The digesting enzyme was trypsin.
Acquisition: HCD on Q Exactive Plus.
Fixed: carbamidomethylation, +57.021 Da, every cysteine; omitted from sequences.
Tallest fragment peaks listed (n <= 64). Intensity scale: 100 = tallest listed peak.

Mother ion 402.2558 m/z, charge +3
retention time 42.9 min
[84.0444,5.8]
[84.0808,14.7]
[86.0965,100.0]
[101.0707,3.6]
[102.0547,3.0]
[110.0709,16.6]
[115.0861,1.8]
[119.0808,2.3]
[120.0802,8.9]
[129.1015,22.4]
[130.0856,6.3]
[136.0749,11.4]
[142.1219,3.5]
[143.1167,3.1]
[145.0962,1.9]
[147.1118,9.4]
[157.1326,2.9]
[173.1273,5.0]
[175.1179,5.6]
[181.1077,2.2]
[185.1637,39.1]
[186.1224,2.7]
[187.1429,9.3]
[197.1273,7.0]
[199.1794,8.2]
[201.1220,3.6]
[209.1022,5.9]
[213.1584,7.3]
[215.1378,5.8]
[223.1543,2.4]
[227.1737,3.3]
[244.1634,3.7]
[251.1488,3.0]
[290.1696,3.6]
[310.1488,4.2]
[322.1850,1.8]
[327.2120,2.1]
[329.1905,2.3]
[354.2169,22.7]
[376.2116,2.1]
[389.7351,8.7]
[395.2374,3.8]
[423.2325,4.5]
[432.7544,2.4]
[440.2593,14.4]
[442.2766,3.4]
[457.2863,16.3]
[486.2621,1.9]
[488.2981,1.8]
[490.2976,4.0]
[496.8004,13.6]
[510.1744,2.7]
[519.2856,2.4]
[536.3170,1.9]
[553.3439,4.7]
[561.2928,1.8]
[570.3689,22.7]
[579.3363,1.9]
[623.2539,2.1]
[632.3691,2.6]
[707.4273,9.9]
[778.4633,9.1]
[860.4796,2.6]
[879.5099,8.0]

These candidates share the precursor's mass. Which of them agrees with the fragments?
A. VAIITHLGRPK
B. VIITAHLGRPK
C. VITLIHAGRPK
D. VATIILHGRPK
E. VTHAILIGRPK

VIITAHLGRPK, labeled B. Matches among the b and y ions: 7 for A, 13 for B, 8 for C, 6 for D and 6 for E.

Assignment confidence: confident, 99%
Fragment matches: imm K-NH3 at 84.08 | imm L/I at 86.10 | imm H at 110.07 | y1-H2O at 129.10 | y1-NH3 at 130.09 | y1 at 147.11 | int AH-CO at 181.11 | a2 at 185.16 | int IT-CO at 187.14 | int IT-H2O at 197.13 | int II-CO at 199.18 | int AH at 209.10 | b2 at 213.16 | int IT at 215.14 | int HL-CO at 223.15 | int II at 227.17 | y2 at 244.16 | int HL at 251.15 | int TAH at 310.15 | int AHL at 322.19 | int LGR at 327.21 | y6++ at 354.22 | y7++ at 389.74 | int ITAH at 423.23 | y8++ at 440.26 | y4 at 457.29 | y9++ at 496.80 | y10++ at 553.34 | y5 at 570.37 | y6 at 707.43 | y7 at 778.46 | y8 at 879.51